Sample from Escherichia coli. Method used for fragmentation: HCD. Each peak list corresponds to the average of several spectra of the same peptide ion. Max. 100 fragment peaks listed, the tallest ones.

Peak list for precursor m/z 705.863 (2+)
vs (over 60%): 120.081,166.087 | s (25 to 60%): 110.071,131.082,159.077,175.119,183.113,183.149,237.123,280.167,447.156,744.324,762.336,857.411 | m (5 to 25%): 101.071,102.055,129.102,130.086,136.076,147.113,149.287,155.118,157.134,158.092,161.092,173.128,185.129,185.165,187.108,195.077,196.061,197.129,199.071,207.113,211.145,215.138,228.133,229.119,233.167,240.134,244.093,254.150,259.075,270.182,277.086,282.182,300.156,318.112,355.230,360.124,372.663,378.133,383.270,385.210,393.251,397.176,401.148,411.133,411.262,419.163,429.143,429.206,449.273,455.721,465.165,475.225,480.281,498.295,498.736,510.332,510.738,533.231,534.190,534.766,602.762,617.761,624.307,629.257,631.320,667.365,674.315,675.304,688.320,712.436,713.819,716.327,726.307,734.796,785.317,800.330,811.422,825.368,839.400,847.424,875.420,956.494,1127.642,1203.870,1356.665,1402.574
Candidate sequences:
* EM(+15.99)TSPLSLVISAF	99%
Modified residues: oxidation on M2
Intensity explained: 35%
Bonds covered: 8 of 12
Protein: Phosphoribosylformylglycinamidine synthase (purL, P15254)
Residues: 793-805
Peak annotations:
102.055	a1
120.081	Imm-F
166.087	y1
237.123	y2
259.075	b2-H2O
277.086	b2
360.124	b3-H2O
378.133	b3
385.210	int. SPLS
411.262	int. PLSL
447.156	b4-H2O
465.165	b4
510.332	int. PLSLV
675.304	b6
744.324	b7-H2O
762.336	b7
811.422	b8-CH4SO
847.424	a8
857.411	b8-H2O
875.420	b8